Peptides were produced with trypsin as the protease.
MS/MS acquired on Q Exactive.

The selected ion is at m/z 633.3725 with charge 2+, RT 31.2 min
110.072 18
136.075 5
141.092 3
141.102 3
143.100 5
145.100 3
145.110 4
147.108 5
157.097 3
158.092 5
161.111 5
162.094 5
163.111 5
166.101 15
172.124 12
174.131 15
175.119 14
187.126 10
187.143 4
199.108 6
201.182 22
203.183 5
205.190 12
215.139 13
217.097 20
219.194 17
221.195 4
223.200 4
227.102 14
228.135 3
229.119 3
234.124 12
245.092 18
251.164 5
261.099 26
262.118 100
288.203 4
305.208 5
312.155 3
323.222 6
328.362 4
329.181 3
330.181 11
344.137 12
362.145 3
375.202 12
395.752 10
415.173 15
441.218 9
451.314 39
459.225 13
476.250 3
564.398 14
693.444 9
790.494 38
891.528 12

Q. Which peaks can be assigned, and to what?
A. 451.31 -> y(1); 564.40 -> y(2); 693.44 -> y(3); 790.49 -> y(4); 395.75 -> y(4)²⁺; 262.12 -> b(2); 375.20 -> b(3); 476.25 -> b(4); 245.09 -> b(2)-NH3; 459.23 -> b(4)-NH3; 234.12 -> a(2); 187.14 -> internal IT-CO; 199.11 -> internal TP; 215.14 -> internal IT; 227.10 -> internal PE; 228.14 -> internal NI; 329.18 -> internal NIT

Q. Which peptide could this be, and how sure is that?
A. FNITPEIK[+304.2054]
Probability: 0.99
Lower-ranked matches: none found

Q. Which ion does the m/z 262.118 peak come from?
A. m/z 262.118 is labelled b(2), which refers to the first 2 residues (FN), charge 1+.